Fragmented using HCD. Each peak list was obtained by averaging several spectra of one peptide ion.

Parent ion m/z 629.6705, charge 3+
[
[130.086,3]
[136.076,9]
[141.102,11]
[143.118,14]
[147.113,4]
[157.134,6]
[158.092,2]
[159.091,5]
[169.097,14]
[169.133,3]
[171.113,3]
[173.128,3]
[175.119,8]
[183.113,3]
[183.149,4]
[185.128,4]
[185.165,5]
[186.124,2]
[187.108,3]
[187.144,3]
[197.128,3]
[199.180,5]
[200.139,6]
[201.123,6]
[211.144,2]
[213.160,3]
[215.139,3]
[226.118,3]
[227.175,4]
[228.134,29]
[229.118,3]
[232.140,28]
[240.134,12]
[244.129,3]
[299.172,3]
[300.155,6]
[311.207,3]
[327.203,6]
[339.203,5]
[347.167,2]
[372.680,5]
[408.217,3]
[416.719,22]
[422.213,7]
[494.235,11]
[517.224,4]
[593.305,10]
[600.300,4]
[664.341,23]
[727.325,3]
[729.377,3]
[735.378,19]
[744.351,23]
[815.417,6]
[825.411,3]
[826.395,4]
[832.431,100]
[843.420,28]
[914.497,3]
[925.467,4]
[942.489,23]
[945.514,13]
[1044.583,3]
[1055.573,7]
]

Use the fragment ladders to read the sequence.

At charge 3+, a precursor m/z of 629.6705 gives a neutral mass of 1885.990 Da.

From a start of water plus a proton (19.018), the y ions read from the C-terminal end:
y1 175.119: +156.101 = R
y2 232.140: +57.021 = G
y3 347.167: +115.027 = D
y4 494.235: +147.068 = F
y5 593.305: +99.070 = V
y6 664.341: +71.036 = A
y7 735.378: +71.037 = A
y8 832.431: +97.053 = P
y9 945.514: +113.083 = L/I
y10 1044.583: +99.069 = V
MH+ - last y ion: 842.41 = a gap that this step does not resolve

The b-ion series, read from the N-terminus, with a start of 1.007 (one proton):
b2 244.129: +243.122 = a gap consistent with D + K, or R + S
b? 517.224: +273.095 = a gap consistent with S + W
b? 744.351: +227.127 = a gap consistent with A + R, or L/I + N, or Q + V
b? 843.420: +99.069 = V
b? 942.489: +99.069 = V
b? 1055.573: +113.084 = L/I

Partial sequence: <gap 243.122><gap 273.095><gap 227.127>VVLPAAVFDGR. I and L are not distinguished.

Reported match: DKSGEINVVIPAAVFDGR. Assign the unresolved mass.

- DK: calculated 243.122, observed 243.122
- SGE: calculated 273.096, observed 273.095
- IN: calculated 227.127, observed 227.127
Calculated mass 1885.990 Da; observed 1885.990 Da.

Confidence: confident
Peak annotations: [(141.102, "internal-PA-CO"), (143.118, "internal-AV-CO"), (158.092, "y1-NH3"), (169.097, "internal-PA"), (171.113, "internal-AV"), (175.119, "y1"), (183.149, "internal-IP-CO"), (185.165, "internal-VI-CO"), (200.139, "internal-IN-CO"), (211.144, "internal-IP"), (213.160, "internal-VI"), (226.118, "b2-H2O"), (228.134, "internal-IN"), (232.140, "y2"), (240.134, "internal-PAA"), (244.129, "b2"), (300.155, "internal-GEI"), (327.203, "internal-INV"), (339.203, "internal-PAAV"), (347.167, "y3"), (372.680, "b7²⁺"), (416.719, "y8²⁺"), (422.213, "b8²⁺"), (494.235, "y4"), (517.224, "b5"), (593.305, "y5"), (664.341, "y6"), (727.325, "b7-NH3"), (735.378, "y7"), (744.351, "b7"), (815.417, "a8"), (825.411, "b8-H2O"), (826.395, "b8-NH3"), (832.431, "y8"), (843.420, "b8"), (914.497, "a9"), (925.467, "b9-NH3"), (942.489, "b9"), (945.514, "y9"), (1044.583, "y10"), (1055.573, "b10")]